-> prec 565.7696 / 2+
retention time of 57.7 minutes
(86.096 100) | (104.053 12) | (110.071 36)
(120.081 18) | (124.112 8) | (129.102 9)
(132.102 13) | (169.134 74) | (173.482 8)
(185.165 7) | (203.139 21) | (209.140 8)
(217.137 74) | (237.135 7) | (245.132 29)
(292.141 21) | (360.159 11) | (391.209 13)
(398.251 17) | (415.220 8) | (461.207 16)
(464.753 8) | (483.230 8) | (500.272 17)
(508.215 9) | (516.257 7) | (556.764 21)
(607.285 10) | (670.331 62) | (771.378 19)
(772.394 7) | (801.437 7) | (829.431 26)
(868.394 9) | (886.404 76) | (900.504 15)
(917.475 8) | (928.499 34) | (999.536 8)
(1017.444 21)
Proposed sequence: IMDTPGHVNF [99%]
Elemental formula: C50H75N13O15S | Monoisotopic mass: 1129.5226 Da | Bond coverage: 6 of 9 | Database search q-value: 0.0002 | Source protein: 116 kDa U5 small nuclear ribonucleoprotein component (EFTUD2, Q15029) | Protein positions: 202-211 | Species: Homo sapiens | Measured neutral mass: 1129.525 Da | Stretches of unproven order: P5-G6, H7-N9
Peak labels: {"516.26": "y4", "670.33": "y6", "771.38": "y7", "886.40": "y8", "1017.44": "y9", "245.13": "b2", "360.16": "b3", "461.21": "b4", "483.23": "b9(2+)", "868.39": "y8-H2O", "217.14": "a2", "556.76": "precursor-H2O(2+)", "209.14": "int. HV-CO", "237.14": "int. HV", "292.14": "int. PGH", "391.21": "int. PGHV", "86.10": "imm. L/I", "104.05": "imm. M", "110.07": "imm. H", "120.08": "imm. F"}

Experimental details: The material is from Homo sapiens. The sample: run type: fraction series; strain: SK-N-MC expressing HLA-A*02:01; material: cells; health: Ewing sarcoma; treatment: interferon gamma; dose: 100 IU/mL; time: 24 h; extract: HLA class I peptides (bb7.2 immunoprecipitation); fraction: 9. No protease was added before measurement. Instrument and fragmentation method: Orbitrap Fusion, HCD.